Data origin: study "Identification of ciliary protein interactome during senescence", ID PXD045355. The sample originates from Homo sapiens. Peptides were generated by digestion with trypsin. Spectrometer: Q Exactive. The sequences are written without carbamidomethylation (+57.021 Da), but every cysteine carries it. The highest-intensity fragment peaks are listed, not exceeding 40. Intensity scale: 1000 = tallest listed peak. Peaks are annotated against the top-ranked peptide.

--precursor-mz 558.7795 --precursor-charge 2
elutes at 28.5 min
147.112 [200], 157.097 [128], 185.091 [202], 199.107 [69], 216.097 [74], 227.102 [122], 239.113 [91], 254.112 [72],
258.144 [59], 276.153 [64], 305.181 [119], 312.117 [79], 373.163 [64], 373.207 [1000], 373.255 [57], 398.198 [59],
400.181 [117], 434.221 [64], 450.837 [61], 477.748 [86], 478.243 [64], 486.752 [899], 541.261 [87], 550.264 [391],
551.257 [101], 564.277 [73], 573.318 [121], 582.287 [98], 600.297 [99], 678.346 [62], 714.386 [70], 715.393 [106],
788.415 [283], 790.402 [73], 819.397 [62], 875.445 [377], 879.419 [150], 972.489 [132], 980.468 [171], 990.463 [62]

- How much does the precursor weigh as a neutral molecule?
  First m/z − 1.00728, then × 2: 1115.544 Da.

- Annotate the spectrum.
  y3 (373.207); y9++ (486.752); parent-NH3++ (550.264); y8 (875.445); y7 (788.415); internal SP (185.091); y1 (147.112); y9 (972.489); internal SP-CO (157.097); internal PE (227.102); y5 (573.318); internal PSSQ (400.181); internal PSSQSI (600.297); y9-H2O++ (477.748); internal SQ (216.097); internal PE-CO (199.107); y2 (276.153); y9-NH3++ (478.243); y2-H2O (258.144)

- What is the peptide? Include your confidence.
  GSPSSQSIPEK (confidence 0.99)

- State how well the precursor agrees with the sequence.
  Theory gives m/z 558.7802; the error is then -1.3 ppm.

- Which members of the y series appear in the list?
  y1, y2, y3, y5, y7, y8 and y9.

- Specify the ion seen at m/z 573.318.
  The identity of the m/z 573.318 peak is y5: the last 5 residues (SIPEK), charge 1+.